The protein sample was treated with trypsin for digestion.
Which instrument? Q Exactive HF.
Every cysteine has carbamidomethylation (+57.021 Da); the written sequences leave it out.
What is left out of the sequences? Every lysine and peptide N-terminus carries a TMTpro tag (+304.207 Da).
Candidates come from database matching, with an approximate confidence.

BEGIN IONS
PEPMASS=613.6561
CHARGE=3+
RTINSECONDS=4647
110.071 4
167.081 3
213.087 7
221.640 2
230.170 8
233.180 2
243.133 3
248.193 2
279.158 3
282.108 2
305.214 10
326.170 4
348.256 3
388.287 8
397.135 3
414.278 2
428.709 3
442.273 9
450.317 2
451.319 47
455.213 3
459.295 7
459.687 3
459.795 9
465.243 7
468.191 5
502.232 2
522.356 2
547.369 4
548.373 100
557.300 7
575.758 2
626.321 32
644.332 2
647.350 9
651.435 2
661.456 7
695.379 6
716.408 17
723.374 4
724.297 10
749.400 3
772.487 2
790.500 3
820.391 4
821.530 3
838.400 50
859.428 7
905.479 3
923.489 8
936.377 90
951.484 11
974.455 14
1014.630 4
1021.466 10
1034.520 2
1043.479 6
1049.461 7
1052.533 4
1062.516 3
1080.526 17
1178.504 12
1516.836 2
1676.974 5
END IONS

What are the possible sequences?
HDS(+79.97)PDLELPK [0.99]

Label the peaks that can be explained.
y1 +K (451.319); y2 +P (548.373); y3 +L (661.456); y4 +E (790.500); b1 +H (442.273); b1^2+ (221.640); b2 +D (557.300); b3 +S(+79.97) (724.297); b5 +PD (936.377); b6 +L (1049.461); b7 +E (1178.504); y4-18 (772.487); b3-98 (626.321); b4-98 (723.374); b5-98 (838.400); b5-18^2+ (459.687); b6-98 (951.484); b7-98 (1080.526); a1 (414.278); a6 (1021.466); PD internal (213.087); LE internal (243.133); PDL internal (326.170); PDLE internal (455.213); H immonium (110.071); cleaved tag (305.214)

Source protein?
BUD13 homolog (Bud13, Q4QQU1), residues 294 to 303.